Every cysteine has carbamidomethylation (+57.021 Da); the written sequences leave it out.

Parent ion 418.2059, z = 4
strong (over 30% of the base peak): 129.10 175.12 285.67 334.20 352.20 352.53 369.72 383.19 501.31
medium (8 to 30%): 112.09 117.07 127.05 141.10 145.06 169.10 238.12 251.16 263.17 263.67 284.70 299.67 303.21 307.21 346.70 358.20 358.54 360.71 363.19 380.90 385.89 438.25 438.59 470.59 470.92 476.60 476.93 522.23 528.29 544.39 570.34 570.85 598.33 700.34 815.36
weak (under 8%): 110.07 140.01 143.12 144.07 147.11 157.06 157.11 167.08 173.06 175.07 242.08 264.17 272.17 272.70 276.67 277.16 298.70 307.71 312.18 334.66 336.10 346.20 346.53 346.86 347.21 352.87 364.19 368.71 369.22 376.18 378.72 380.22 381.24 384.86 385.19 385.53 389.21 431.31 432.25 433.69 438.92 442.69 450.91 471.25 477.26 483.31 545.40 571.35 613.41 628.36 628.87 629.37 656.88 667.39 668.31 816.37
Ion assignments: 129.10 a1, 175.12 y1, 251.16 b4++ or y4++, 285.67 y5-H3PO4++, 352.20 y9+++, 358.20 a3 or b6++, 501.31 y4 or b4, 570.34 y5-H3PO4, 598.33 b5-H2O
Best hit: RTQDDVVSTS[Phospho]GRLR (moderate) / RT[Phospho]QDDVVSTSGRLR (very weak)
These differ only in where the modification sits.
Neutral mass: 1668.794 Da

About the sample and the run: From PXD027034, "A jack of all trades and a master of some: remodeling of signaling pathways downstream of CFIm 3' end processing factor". Material from Homo sapiens was analysed. Sample conditions: material: cultured cells (cell line). Spectra from Q Exactive HF. Low-resolution MS/MS; allow 0.5 m/z on fragment masses.